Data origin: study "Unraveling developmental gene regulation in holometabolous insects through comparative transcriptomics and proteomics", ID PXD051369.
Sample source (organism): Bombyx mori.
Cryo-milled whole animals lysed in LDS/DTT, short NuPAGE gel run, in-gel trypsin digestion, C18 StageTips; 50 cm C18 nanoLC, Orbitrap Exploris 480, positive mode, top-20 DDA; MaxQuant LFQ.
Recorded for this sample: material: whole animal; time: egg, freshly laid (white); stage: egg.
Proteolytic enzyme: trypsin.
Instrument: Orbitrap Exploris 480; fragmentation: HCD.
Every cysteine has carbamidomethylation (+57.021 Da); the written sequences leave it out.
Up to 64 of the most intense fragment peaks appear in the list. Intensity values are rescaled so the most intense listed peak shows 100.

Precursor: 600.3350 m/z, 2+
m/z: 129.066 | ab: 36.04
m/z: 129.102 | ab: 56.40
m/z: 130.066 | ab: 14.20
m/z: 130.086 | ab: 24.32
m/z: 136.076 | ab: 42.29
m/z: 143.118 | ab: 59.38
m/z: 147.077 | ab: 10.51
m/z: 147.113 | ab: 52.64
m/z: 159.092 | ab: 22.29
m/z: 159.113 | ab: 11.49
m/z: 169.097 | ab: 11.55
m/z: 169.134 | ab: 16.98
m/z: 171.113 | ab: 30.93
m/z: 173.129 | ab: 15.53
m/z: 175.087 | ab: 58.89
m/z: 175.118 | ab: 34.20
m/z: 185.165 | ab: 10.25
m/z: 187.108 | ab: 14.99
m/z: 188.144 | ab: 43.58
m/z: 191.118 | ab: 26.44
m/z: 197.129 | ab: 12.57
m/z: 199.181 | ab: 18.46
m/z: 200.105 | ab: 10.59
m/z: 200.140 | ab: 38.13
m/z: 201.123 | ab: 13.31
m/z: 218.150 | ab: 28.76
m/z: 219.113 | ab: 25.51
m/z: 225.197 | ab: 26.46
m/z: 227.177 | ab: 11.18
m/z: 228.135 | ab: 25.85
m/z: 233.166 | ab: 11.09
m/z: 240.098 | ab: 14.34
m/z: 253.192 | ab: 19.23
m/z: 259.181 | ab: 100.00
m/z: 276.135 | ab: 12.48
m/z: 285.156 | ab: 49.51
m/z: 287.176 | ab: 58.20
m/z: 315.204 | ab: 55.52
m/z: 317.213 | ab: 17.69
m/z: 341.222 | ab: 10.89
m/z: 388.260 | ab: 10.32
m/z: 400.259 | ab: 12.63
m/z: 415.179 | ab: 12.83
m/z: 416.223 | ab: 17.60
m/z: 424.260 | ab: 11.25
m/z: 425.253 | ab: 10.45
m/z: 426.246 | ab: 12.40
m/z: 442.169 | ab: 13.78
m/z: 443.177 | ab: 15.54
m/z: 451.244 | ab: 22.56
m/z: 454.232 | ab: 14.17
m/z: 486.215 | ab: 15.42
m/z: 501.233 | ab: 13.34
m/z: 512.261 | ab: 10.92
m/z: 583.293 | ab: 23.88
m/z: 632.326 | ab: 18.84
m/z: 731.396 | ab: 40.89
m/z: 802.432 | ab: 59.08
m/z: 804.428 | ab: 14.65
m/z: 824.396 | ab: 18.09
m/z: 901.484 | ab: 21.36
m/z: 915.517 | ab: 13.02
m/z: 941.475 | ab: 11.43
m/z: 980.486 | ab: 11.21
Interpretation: GLNLAVEDAVAK (0.99)
Mass error: -0.3 ppm
Intensity explained: 31%
Bond coverage: 8 of 11
From protein: Solute carrier family 25 member 46 (A0A8R2GAY6)
Protein positions: 140-151
Observed mass: 1198.655 Da
Interpreted peaks:
  129.102 y(1)-H2O
  130.086 y(1)-NH3
  143.118 a(2)
  147.113 y(1)
  171.113 b(2)
  200.140 y(2)-H2O
  201.123 y(2)-NH3
  218.150 y(2)
  285.156 b(3)
  388.260 y(4)
  632.326 y(6)
  731.396 y(7)
  802.432 y(8)
  915.517 y(9)